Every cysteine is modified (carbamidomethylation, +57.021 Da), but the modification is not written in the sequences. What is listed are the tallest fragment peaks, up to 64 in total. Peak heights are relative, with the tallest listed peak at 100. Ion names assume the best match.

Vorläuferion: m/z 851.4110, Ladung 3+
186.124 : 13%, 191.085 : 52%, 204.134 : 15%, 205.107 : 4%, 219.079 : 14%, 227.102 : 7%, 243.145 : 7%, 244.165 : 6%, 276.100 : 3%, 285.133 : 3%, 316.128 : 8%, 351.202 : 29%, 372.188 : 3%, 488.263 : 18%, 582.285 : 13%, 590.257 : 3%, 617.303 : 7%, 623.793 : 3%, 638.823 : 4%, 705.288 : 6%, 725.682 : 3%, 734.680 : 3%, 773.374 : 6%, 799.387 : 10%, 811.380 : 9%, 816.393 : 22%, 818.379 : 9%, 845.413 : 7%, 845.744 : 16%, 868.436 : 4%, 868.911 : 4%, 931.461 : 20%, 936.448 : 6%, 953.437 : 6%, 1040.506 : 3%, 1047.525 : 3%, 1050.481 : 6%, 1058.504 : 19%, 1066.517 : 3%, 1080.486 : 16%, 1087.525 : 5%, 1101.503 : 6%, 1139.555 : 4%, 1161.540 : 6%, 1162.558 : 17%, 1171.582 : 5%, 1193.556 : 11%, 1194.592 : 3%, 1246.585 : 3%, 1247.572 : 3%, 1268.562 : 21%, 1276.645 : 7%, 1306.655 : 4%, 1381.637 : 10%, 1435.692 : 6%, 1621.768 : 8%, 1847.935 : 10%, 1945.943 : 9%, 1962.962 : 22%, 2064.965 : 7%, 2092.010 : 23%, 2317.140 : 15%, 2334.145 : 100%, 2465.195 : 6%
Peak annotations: none
Plausible peptides: unknown

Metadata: Derived from Homo sapiens. The digest was prepared with trypsin. Acquisition was done on Q Exactive. The software merged each recognised isotope cluster into one peak at charge 1.